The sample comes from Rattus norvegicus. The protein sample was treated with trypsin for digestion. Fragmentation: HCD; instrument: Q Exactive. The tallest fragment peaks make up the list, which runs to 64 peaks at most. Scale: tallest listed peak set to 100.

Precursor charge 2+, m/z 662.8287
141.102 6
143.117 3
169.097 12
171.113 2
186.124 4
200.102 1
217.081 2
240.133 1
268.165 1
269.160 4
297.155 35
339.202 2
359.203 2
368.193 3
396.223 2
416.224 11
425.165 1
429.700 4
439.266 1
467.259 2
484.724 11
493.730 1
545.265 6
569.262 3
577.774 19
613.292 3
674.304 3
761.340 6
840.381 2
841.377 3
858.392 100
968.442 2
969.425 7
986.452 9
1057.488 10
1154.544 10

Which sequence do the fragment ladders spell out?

The precursor at m/z 662.8287, charge 2+, has a neutral mass of 1323.643 Da.

The y ladder begins at 19.018 (water plus a proton) and is read from the C-terminus:
y ion 359.203: +340.185 = an open gap
y ion 416.224: +57.021 = G
y ion 545.265: +129.041 = E
y ion 674.304: +129.039 = E
y ion 761.340: +87.036 = S
y ion 858.392: +97.052 = P
y ion 986.452: +128.060 = Q
y ion 1057.488: +71.036 = A
y ion 1154.544: +97.056 = P
Final y -> MH+: 170.11 = a gap that could be A + V, or G + L/I

b series | from N-terminus | start H+ (1.007):
b2 171.113: +170.106 = a gap that could be A + V, or G + L/I
b3 268.165: +97.052 = P
b4 339.202: +71.037 = A
b5 467.259: +128.057 = Q

That gives {170.106}PAQPSEEG{340.185}; these steps do not settle the rest.

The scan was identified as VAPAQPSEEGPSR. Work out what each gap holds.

170.106 = VA (calculated 170.106)
340.185 = PSR (calculated 340.186)
Its calculated mass is 1323.642 Da, and the precursor gives 1323.643.

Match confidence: very high
Peak assignments: 141.102 [internal AP-CO], 143.117 [a2], 169.097 [internal AP], 171.113 [b2], 200.102 [internal AQ], 217.081 [internal SE], 240.133 [internal APA], 268.165 [b3], 297.155 [internal PAQ], 339.202 [b4], 359.203 [y3], 368.193 [internal APAQ], 416.224 [y4], 429.700 [y8++], 439.266 [a5], 467.259 [b5], 484.724 [y9-H2O++], 493.730 [y9++], 545.265 [y5], 569.262 [y11-NH3++], 577.774 [y11++], 613.292 [y12++], 674.304 [y6], 761.340 [y7], 840.381 [y8-H2O], 858.392 [y8], 968.442 [y9-H2O], 969.425 [y9-NH3], 986.452 [y9], 1057.488 [y10], 1154.544 [y11]